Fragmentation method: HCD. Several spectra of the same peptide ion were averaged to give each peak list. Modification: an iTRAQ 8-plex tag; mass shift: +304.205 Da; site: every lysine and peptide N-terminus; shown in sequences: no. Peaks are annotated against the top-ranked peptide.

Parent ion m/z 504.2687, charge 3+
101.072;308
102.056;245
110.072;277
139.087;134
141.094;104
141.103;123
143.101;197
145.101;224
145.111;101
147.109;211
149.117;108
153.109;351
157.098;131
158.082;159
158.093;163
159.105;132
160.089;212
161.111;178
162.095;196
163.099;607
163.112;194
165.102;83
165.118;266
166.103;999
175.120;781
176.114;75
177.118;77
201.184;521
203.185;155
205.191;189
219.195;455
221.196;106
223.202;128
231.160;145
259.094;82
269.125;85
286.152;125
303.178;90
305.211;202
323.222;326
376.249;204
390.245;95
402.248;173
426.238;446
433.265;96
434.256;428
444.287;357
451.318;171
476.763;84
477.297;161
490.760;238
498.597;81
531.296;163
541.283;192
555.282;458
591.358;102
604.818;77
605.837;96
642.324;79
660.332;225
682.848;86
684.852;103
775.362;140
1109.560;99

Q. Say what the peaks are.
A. y1 +R 175.120 | y2 +Q 303.178 | y3 +V 402.248 | y4 +E 531.296 | y5 +E 660.332 | y6 +D 775.362 | b1^2 +R 231.160 | b4^2 +FQD 426.238 | b5^2 +E 490.760 | b6 +E 1109.560 | b6^2 555.282 | b7^2 +V 604.818 | y1-NH3 158.093 | y2-NH3 286.152 | y5-H2O 642.324 | b2-NH3 591.358 | precursor-NH3^3 498.597 | Q immonium 101.072 | E immonium 102.056 | intact tag 305.211

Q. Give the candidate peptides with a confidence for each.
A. {"RFQDEEVQR": "99%"}

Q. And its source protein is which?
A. Chaperone protein DnaK (dnaK, P0A6Y8), residues 76 to 84.